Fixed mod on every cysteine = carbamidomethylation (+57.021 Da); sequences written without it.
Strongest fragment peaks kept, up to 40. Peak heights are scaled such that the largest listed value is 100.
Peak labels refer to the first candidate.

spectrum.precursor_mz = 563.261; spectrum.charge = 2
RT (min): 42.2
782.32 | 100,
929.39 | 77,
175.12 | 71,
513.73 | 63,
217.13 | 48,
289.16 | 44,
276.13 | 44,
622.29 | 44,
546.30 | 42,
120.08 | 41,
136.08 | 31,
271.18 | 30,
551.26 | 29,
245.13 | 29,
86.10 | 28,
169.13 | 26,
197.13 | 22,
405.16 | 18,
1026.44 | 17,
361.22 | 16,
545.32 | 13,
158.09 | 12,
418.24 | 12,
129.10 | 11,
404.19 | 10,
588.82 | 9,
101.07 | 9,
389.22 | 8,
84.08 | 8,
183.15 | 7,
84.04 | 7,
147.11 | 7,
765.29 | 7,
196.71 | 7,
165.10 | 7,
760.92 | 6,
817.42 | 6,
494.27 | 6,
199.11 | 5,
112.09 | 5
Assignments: y1 +R 175.12, y3 +GG 289.16, y4 +N(+0.98) 404.19, y5 +F 551.26, y5++ 276.13, y7 +CA 782.32, y8 +F 929.39, y9 +P 1026.44, y9++ 513.73, b2 +VP 197.13, y1-NH3 158.09, y7-NH3 765.29, a2 169.13, int(PF-CO) 217.13, int(PF) 245.13, int(PFC) 405.16, imm. R-NH3 112.09, imm. F 120.08
Rank 1: VPFCAFN(+0.98)GGR - very high, 99%
Modifications: deamidation on N7
Chemical formula: C50H72N14O14S
Matched intensity: 68%
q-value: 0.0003
Order not fixed by the main ion series: C4-A5

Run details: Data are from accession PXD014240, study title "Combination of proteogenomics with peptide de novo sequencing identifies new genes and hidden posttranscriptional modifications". The sample was prepared from Sordaria macrospora. The sample: strain: R19027 (wild type); genotype: wild type; genome: PRJNA391581; material: mycelium; time: 7 days; medium: BMM liquid medium; method: trypsin digestion, pH 8. Digested with trypsin.